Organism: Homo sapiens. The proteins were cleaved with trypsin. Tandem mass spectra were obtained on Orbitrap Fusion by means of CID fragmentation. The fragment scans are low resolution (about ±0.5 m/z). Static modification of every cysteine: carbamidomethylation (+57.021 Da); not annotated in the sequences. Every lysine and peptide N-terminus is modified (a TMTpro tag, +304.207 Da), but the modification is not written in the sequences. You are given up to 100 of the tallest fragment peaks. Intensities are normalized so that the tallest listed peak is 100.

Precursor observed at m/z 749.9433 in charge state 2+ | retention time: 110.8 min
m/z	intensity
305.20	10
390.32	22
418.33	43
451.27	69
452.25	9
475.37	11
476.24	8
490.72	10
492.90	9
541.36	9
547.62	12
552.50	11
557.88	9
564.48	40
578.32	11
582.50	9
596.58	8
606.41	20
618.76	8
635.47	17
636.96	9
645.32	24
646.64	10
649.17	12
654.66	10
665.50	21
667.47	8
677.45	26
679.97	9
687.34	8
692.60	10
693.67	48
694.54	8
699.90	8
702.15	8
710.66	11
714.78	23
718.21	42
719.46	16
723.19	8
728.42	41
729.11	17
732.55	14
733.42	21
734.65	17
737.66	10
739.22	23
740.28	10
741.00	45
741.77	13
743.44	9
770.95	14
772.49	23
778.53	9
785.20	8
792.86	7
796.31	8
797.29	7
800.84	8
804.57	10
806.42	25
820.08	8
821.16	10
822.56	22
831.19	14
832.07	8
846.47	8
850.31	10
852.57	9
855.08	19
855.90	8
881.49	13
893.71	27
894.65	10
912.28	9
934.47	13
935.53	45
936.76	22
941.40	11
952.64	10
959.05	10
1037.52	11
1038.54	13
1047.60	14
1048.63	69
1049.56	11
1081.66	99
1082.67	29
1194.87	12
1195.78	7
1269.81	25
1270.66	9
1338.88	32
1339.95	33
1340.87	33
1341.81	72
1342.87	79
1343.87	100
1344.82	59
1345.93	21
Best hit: IGMAEEIK, probability 0.99
Molecular formula: C54[13C]14H117N11[15N]4O19S
Calculated monoisotopic mass: 1497.8722 Da
Precursor mass error: -0.1 ppm
Matched intensity: 35%
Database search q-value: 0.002
Source protein: Acetyl-CoA carboxylase 2 (ACACB, O00763)
Protein's organism: Homo sapiens
Observed mass: 1497.872 Da
Labelled peaks: 390.32 a1, 418.33 b1, 451.27 y1, 452.25 y1 isotope, 475.37 b2, 541.36 y7^2+, 564.48 y2, 578.32 a3, 606.41 b3, 677.45 b4, 693.67 y3, 694.54 y3 isotope, 741.00 precursor-H2O^2+, 804.57 y4-H2O, 806.42 b5, 822.56 y4, 893.71 y5, 894.65 y5 isotope, 935.53 b6, 1048.63 b7, 1049.56 b7 isotope, 1081.66 y7, 1082.67 y7 isotope